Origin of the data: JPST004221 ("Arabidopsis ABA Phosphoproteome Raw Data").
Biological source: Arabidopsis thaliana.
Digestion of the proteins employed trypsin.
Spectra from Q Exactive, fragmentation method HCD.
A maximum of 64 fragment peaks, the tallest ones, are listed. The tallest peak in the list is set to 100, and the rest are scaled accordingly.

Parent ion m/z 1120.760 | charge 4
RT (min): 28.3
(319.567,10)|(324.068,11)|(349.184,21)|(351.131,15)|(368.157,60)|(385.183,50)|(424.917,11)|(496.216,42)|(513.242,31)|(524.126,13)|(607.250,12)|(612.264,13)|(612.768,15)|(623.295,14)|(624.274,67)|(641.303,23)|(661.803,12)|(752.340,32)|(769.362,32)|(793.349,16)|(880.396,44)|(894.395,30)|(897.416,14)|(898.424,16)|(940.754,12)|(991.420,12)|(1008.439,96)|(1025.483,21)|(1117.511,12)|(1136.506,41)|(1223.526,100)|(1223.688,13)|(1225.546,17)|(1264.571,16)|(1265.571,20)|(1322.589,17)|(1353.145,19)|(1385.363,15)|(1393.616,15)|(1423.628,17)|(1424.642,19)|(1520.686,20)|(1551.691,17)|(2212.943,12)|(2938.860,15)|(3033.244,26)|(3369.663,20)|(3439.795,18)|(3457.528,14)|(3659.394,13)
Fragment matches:
349.184 → y3
351.131 → b3-NH3
368.157 → b3
385.183 → internal-QQQ
496.216 → b4
513.242 → internal-QQQQ
607.250 → b5-NH3
612.264 → y11²⁺
612.768 → y11²⁺ isotope
624.274 → b5
661.803 → y12²⁺
752.340 → b6
793.349 → y7
880.396 → b7
894.395 → y8
991.420 → b8-NH3
1008.439 → b8
1136.506 → b9
1223.526 → y11
1264.571 → b10
1265.571 → b10 isotope
1322.589 → y12
1423.628 → y13
1424.642 → y13 isotope
1520.686 → b12
1551.691 → y14
Best hit: [-17.0265]-QQQQQQQQQQQQQQQQQQQQQQQQTVSQNTNSDQSSR, fairly high, 90%
Monoisotopic mass: 4479.0128 Da | Order not fixed by the main ion series: Q1-Q3, S27-N29, N31-Q34, S35-R37